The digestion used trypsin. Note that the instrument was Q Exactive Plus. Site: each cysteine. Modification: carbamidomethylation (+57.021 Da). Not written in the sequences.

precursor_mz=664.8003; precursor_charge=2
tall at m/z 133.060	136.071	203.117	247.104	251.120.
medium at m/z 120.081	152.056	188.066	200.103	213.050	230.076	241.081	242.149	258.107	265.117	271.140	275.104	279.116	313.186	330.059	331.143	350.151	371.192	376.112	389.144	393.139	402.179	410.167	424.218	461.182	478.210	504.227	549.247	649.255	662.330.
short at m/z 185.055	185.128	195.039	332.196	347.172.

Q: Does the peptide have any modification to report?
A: No reportable modification.

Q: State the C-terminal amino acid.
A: Asparagine, N.

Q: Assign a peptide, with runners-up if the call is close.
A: FMAQALQEYNN
Confidence: 99%
Other possibilities: none close

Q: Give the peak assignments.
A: {"133.060": "y1", "247.104": "y2", "410.167": "y3", "279.116": "b2", "350.151": "b3", "478.210": "b4", "549.247": "b5", "662.330": "b6", "230.076": "y2-NH3", "393.139": "y3-NH3", "649.255": "y5-H2O", "461.182": "b4-NH3", "251.120": "a2", "185.128": "internal AL", "200.103": "internal AQ", "242.149": "internal LQ", "258.107": "internal QE", "271.140": "internal AQA", "313.186": "internal QAL", "331.143": "internal MAQ", "371.192": "internal LQE", "402.179": "internal MAQA", "120.081": "Imm-F"}